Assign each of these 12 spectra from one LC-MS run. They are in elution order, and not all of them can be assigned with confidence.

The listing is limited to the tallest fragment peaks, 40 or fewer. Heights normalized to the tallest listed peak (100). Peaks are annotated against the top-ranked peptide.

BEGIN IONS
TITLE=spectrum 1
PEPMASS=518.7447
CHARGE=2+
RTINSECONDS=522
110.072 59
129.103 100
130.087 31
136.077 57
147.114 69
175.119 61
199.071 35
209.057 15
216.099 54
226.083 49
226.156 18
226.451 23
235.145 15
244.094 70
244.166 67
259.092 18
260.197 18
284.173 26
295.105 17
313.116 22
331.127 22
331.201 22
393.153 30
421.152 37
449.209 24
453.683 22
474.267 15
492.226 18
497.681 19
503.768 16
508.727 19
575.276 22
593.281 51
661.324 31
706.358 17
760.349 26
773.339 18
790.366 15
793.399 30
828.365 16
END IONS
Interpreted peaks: 147.114 = y1, 284.173 = y2, 593.281 = y5, 793.399 = y7, 244.094 = b2, 331.127 = b3, 129.103 = y1-H2O, 130.087 = y1-NH3, 226.083 = b2-H2O, 313.116 = b3-H2O, 216.099 = a2, 110.072 = Imm-H
Likeliest peptide: NESIN(deam)GHHK
Posterior probability: 95%
Mods: deamidation on N5 | Monoisotopic mass: 1035.4734 Da | Precursor mass error: +1.4 ppm | Neutral mass: 1035.475 Da

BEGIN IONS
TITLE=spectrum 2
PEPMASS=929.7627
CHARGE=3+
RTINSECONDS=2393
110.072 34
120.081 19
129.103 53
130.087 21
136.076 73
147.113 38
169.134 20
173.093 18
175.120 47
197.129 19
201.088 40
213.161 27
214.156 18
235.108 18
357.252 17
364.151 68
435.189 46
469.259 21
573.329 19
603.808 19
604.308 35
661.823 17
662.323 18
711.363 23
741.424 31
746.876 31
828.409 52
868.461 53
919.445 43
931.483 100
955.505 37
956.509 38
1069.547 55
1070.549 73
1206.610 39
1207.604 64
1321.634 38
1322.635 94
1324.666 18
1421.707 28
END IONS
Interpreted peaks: 147.113 = y1, 573.329 = y5, 741.424 = y7, 201.088 = b2, 129.103 = y1-H2O, 130.087 = y1-NH3, 173.093 = a2
Likeliest peptide: AEESNEASLDSN(deam)GSAPVASTGAPAPETVK
Posterior probability: 50%
Other contenders: AEESN(deam)EASLDSNGSAPVASTGAPAPETVK - 10%
Neutral mass: 2786.266 Da

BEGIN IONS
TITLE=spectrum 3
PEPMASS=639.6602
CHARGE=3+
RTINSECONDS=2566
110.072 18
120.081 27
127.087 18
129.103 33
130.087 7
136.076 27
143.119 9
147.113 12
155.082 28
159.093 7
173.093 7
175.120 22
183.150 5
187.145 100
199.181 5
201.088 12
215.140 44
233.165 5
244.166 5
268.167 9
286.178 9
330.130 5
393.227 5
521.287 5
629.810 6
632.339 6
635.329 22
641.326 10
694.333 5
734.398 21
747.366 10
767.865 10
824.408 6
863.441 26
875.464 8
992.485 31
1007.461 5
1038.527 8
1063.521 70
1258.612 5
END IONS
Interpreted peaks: 175.120 = y1, 632.339 = y5, 747.366 = y6, 875.464 = y7, 1038.527 = y8, 1258.612 = y10, 629.810 = y10++, 694.333 = y11++, 767.865 = y12++, 824.408 = y13++, 155.082 = b2, 268.167 = b3, 127.087 = a2, 120.081 = Imm-F, 136.076 = Imm-Y
Likeliest peptide: GPIIFEGYYKDEVQTR isolated at M+2
Posterior probability: 99%
Mods: none | Monoisotopic mass: 1913.9523 Da | Neutral mass: 1915.959 Da (M+2 peak)

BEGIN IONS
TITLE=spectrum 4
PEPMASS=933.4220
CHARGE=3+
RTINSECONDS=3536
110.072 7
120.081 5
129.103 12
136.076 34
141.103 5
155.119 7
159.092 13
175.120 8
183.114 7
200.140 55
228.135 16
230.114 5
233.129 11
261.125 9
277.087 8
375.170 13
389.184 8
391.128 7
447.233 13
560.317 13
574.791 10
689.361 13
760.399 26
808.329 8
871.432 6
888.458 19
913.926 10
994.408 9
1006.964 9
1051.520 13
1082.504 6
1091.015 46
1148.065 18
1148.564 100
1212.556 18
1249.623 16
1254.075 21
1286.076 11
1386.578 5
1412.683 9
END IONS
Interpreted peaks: 175.120 = y1, 447.233 = y4, 560.317 = y5, 689.361 = y6, 760.399 = y7, 888.458 = y8, 1051.520 = y9, 1148.564 = y10, 574.791 = y10++, 1249.623 = y11, 1412.683 = y12, 1212.556 = y20++, 1286.076 = y21++, 228.135 = b2, 375.170 = b3, 808.329 = b7, 994.408 = b8, 1386.578 = b11, 871.432 = y8-NH3, 1254.075 = y21-CH4SO++, 200.140 = a2, 230.114 = int. TQ, 261.125 = int. IM(ox), 389.184 = int. PYQ, 136.076 = Imm-Y, 159.092 = Imm-W
Likeliest peptide: NIM(ox)ENPAWYTQYTPYQAEISQGR + a sodium ion in place of a proton (+21.982 Da) (site open)
Posterior probability: 90%
Neutral mass: 2797.244 Da

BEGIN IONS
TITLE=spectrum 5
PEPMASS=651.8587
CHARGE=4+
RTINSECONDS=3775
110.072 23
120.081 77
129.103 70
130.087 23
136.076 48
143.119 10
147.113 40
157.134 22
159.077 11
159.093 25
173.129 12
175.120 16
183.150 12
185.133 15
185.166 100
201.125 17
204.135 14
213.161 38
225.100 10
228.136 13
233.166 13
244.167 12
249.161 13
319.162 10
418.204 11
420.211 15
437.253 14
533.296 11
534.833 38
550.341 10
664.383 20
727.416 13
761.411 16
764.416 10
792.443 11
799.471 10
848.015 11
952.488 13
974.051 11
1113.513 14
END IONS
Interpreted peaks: 147.113 = y1, 319.162 = y3, 420.211 = y4, 533.296 = y5, 974.051 = y17++, 764.416 = y21+++, 213.161 = b2, 129.103 = y1-H2O, 130.087 = y1-NH3, 185.166 = a2, 110.072 = Imm-H, 159.093 = Imm-W
Likeliest peptide: LVTGGTENHLVLWDLRPLGLTGN(deam)K
Posterior probability: 80%
Other contenders: LVTGGTEN(deam)HLVLWDLRPLGLTGNK - 10%
Too few site-determining ions to place the modification firmly.
Neutral mass: 2603.406 Da

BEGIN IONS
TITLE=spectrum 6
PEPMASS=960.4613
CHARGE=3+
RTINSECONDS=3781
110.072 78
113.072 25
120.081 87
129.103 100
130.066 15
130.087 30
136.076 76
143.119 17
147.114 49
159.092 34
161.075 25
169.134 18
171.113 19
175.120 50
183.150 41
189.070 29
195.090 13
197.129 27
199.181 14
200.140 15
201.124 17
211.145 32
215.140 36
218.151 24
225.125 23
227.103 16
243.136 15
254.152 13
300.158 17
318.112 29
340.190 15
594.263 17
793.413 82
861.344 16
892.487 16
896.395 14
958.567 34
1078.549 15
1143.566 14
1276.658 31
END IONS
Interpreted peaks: 147.114 = y1, 218.151 = y2, 793.413 = y7, 892.487 = y8, 1276.658 = y11, 189.070 = b2, 318.112 = b3, 594.263 = b5, 129.103 = y1-H2O, 130.087 = y1-NH3, 200.140 = y2-H2O, 201.124 = y2-NH3, 161.075 = a2, 169.134 = int. VP-CO, 197.129 = int. VP, 215.140 = int. IE-CO, 225.125 = int. IE-H2O, 243.136 = int. IE, 110.072 = Imm-H, 136.076 = Imm-Y, 159.092 = Imm-W
Likeliest peptide: GMEYLIEWKDEHAPTWVPSDYIAK isolated at M+1
Posterior probability: 90%
Mods: none | Monoisotopic mass: 2877.3684 Da | Neutral mass: 2878.362 Da (M+1 peak)

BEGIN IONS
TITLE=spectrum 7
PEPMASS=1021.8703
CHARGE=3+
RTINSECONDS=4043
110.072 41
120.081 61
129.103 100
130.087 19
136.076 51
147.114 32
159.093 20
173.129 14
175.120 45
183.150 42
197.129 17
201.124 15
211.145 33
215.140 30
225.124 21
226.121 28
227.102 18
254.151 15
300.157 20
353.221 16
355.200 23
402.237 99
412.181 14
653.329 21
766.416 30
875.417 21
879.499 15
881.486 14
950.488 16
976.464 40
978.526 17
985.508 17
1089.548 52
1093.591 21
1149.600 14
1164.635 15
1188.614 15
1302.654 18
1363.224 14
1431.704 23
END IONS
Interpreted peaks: 147.114 = y1, 402.237 = y4, 875.417 = y8, 976.464 = y9, 1089.548 = y10, 1188.614 = y11, 1302.654 = y12, 1431.704 = y13, 985.508 = y18++, 211.145 = b2, 653.329 = b6, 766.416 = b7, 879.499 = b8, 1093.591 = b10, 1164.635 = b11, 129.103 = y1-H2O, 130.087 = y1-NH3, 201.124 = y2-NH3, 978.526 = b18-H2O++, 183.150 = a2, 197.129 = int. LT-H2O, 215.140 = int. LT, 226.121 = int. PQ, 227.102 = int. PE, 355.200 = int. PEK
Likeliest peptide: LPQGEQLLVDAPEKIENVLTTEQDPSAK isolated at M+1
Posterior probability: 99%
Mods: none | Monoisotopic mass: 3061.5819 Da | Neutral mass: 3062.589 Da (M+1 peak)

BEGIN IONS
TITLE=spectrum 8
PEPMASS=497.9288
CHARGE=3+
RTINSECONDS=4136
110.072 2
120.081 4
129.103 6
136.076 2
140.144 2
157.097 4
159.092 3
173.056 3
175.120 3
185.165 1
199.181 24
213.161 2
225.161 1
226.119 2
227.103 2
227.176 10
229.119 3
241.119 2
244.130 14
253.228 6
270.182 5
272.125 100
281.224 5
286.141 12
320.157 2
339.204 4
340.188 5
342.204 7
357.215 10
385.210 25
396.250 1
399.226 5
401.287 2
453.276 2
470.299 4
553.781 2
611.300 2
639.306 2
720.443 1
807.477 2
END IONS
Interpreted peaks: 175.120 = y1, 401.287 = y3, 227.176 = b2, 342.204 = b3, 399.226 = b4, 357.215 = y6-NH3++, 199.181 = a2, 272.125 = int. DGV, 286.141 = int. IDG, 385.210 = int. IDGV
Likeliest peptide: LIDGVPETLDLLR with a calcium ion in place of two protons (+37.947 Da) (unlocalised)
Posterior probability: 35%
Neutral mass: 1490.765 Da

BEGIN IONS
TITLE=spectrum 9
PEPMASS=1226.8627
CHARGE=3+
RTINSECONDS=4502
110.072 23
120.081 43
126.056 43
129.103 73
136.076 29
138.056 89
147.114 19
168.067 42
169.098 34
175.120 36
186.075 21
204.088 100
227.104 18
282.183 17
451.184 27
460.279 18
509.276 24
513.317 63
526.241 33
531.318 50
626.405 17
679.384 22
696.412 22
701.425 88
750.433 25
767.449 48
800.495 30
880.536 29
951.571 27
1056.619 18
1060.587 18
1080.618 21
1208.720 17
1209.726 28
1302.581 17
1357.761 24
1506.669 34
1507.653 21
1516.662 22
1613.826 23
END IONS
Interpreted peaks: none
Likeliest peptide: no reliable match
Neutral mass: 3677.566 Da

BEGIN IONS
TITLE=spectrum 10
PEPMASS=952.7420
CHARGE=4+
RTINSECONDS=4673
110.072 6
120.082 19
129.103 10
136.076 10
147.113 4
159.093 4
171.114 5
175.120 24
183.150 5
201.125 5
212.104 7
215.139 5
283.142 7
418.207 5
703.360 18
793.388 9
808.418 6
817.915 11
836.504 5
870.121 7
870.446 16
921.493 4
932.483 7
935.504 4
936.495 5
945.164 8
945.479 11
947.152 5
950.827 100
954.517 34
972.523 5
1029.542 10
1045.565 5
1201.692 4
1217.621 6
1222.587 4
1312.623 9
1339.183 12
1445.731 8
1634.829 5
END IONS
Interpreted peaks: 175.120 = y1, 1312.623 = y11, 1634.829 = y14, 817.915 = y14++, 171.114 = b2, 120.082 = Imm-F, 136.076 = Imm-Y
Likeliest peptide: VASISLSPNVPGQIFM(ox)GLMVNPPKPGDISYDQYVR isolated at M+2
Posterior probability: 20%
Other contenders: VASISLSPNVPGQIFMGLM(ox)VNPPKPGDISYDQYVR isolated at M+2 - 20%; VASISLSPNVP(ox)GQIFMGLMVNPPKPGDISYDQYVR isolated at M+2 - 15%
Too few site-determining ions to place the modification firmly.
Neutral mass: 3806.939 Da (M+2 peak)

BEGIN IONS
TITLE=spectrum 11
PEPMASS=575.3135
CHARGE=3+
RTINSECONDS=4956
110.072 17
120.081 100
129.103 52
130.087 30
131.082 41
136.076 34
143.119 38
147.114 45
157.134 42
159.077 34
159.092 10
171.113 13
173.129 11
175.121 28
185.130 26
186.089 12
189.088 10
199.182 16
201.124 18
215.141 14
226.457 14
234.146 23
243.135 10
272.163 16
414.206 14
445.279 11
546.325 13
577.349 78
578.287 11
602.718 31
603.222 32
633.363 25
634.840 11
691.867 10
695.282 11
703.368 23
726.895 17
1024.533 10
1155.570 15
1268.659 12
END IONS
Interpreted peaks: 147.114 = y1, 234.146 = y2, 1024.533 = y9, 1155.570 = y10, 578.287 = y10++, 1268.659 = y11, 634.840 = y11++, 726.895 = y13++, 159.077 = b2, 272.163 = b3, 129.103 = y1-H2O, 130.087 = y1-NH3, 131.082 = a2
Likeliest peptide: SALAILMNLGLIEESK with a sodium ion in place of a proton (+21.982 Da); the site is not settled
Posterior probability: 40%
Neutral mass: 1722.919 Da

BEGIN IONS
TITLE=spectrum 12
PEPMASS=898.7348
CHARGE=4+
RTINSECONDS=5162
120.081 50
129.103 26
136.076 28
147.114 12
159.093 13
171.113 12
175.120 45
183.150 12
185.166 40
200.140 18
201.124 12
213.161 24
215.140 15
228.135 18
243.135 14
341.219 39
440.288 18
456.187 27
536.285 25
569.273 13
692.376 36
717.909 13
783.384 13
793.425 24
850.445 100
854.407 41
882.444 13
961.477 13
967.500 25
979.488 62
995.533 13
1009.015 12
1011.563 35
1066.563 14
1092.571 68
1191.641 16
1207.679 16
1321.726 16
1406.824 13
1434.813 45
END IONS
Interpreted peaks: 175.120 = y1, 536.285 = y4, 692.376 = y6, 793.425 = y7, 850.445 = y8, 979.488 = y9, 1092.571 = y10, 1191.641 = y11, 213.161 = b2, 341.219 = b3, 440.288 = b4, 1011.563 = b9, 1207.679 = b11, 1321.726 = b12, 1434.813 = b13, 717.909 = b13++, 961.477 = y9-H2O, 185.166 = a2, 1406.824 = a13, 171.113 = int. LG, 200.140 = int. QV-CO, 215.140 = int. EL-CO, 228.135 = int. QV, 243.135 = int. EL, 120.081 = Imm-F, 159.093 = Imm-W
Likeliest peptide: VIQVVSNRDPVNLPWGELGVDLVIEGTGVFVDR
Posterior probability: 50%
Other contenders: VIQVVSDRNPVNLPWGDLGIDLVIEGTGVFVDR - 35%
Another sequence also explains some of the peaks.
Neutral mass: 3590.910 Da

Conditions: Enzymatic digestion was performed using trypsin. Fragmentation was done with HCD.